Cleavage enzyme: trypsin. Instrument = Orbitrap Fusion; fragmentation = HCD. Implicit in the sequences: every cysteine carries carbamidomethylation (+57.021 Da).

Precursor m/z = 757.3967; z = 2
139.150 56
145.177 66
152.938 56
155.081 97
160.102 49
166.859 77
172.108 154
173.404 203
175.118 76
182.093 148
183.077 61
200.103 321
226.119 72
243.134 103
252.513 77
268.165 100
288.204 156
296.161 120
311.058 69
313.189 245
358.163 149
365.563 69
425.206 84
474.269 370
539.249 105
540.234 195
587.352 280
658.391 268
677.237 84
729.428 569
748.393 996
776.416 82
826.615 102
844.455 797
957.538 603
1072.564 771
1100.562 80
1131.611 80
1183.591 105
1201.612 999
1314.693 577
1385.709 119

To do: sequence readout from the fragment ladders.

The 2+ precursor at m/z 757.3967 corresponds to a neutral mass of 1512.779 Da.

From the C-terminus, the y series, with water plus one proton (19.018) as its origin:
y1 175.118: +156.100 = R
y2 288.204: +113.086 = L/I
y? 474.269: +186.065 = a gap (could be W, or A + D, or E + G, in either order)
y? 587.352: +113.083 = L/I
y? 658.391: +71.039 = A
y? 729.428: +71.037 = A
y? 844.455: +115.027 = D
y? 957.538: +113.083 = L/I
y? 1072.564: +115.026 = D
y? 1201.612: +129.048 = E
y? 1314.693: +113.081 = L/I
Gap between the last y ion and the whole peptide (MH+): 199.09 = a gap (could be A + Q, in either order)

The b series is read from the N-terminus and starts from a proton (1.007):
b2 200.103: +199.096 = a gap (could be A + Q, in either order)
b3 313.189: +113.086 = L/I

That gives [gap 199.096]LEDLDAAL[gap 186.065]LR; these steps do not settle the rest. Mass does not tell L from I, so L stands for either.

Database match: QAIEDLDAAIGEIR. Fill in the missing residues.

199.096 Da is QA, whose residues add up to 199.096.
186.065 Da is GE, whose residues add up to 186.064.
Whole peptide: calculated 1512.778 Da, measured 1512.779.

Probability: 99%
Peaks accounted for:
  172.11 a2
  175.12 y1
  182.09 b2-H2O
  183.08 b2-NH3
  200.10 b2
  243.13 internal IE
  288.20 y2
  296.16 b3-NH3
  313.19 b3
  358.16 internal IED
  425.21 b4-NH3
  474.27 y4
  539.25 b5-H2O
  540.23 b5-NH3
  587.35 y5
  658.39 y6
  729.43 y7
  748.39 precursor-H2O^2
  844.46 y8
  957.54 y9
  1072.56 y10
  1183.59 y11-H2O
  1201.61 y11
  1314.69 y12